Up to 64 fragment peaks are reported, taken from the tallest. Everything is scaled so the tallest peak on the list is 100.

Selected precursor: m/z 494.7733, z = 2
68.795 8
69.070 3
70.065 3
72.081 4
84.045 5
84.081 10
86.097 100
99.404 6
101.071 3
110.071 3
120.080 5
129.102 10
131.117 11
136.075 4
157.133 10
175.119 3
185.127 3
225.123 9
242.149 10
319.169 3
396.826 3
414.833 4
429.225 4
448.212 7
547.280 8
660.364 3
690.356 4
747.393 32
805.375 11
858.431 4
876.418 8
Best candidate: IQSLVESGR - confident, 99%
Modified residues: none
Molecular formula: C41H73N13O15
Precursor error: -2.9 ppm
Matched intensity: 65%
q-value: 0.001
Precursor neutral mass: 987.532 Da
Annotation:
mz,ion
175.119,y(1)
319.169,y(3)
448.212,y(4)
547.280,y(5)
660.364,y(6)
747.393,y(7)
242.149,b(2)
858.431,y(8)-NH3
429.225,y(8)-H2O 2+
225.123,b(2)-NH3
72.081,immonium V
84.045,immonium E-H2O
86.097,immonium L/I
101.071,immonium Q

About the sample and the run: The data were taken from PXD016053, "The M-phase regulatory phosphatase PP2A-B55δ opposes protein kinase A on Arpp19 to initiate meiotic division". In terms of species, the sample is from Xenopus laevis. The study asks which phosphatase dephosphorylates Arpp19 at serine 109 to release Xenopus oocytes from prophase arrest in response to progesterone, and identifies PP2A-B55δ. Proteomic analysis by LC-MS/MS was used in support of this work. The peptides come from proteins digested with trypsin. The instrument in this experiment was Q Exactive Plus.